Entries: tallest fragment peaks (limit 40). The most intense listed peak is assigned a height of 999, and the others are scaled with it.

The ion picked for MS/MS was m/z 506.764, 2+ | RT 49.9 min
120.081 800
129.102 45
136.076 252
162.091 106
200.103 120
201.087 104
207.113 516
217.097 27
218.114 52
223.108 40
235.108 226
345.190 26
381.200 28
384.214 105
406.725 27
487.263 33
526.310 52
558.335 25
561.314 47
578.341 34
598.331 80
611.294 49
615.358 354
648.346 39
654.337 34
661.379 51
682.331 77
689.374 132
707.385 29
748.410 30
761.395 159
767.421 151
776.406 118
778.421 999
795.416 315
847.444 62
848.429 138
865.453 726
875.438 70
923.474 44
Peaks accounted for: y2 (218.11); y5 (558.34); y6 (615.36); y7 (778.42); y8 (865.45); b2 (235.11); b5 (611.29); b6 (682.33); b7 (795.42); b8 (923.47); y2-H2O (200.10); y2-NH3 (201.09); y6-NH3 (598.33); y7-NH3 (761.40); y7-NH3²⁺ (381.20); y8-H2O (847.44); y8-NH3 (848.43); b2-H2O (217.10); a2 (207.11); a6 (654.34); a7 (767.42); imm(F) (120.08); imm(Y) (136.08)
Likeliest peptide: FSYGRALQA, probability 0.99
Elemental formula: C46H69N13O13 | Matched intensity: 84% | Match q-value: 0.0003 | Observed mass: 1011.513 Da | Order not fixed by the main ion series: none

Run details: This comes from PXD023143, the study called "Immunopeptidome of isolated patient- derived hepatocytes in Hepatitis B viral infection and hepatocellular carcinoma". Sampled organism(s): Homo sapiens. Conditions of this sample: extract: HLA-I bound peptides (immunoprecipitation). Prep note: protease digestion skipped. Which instrument and fragmentation? Orbitrap Fusion Lumos and HCD.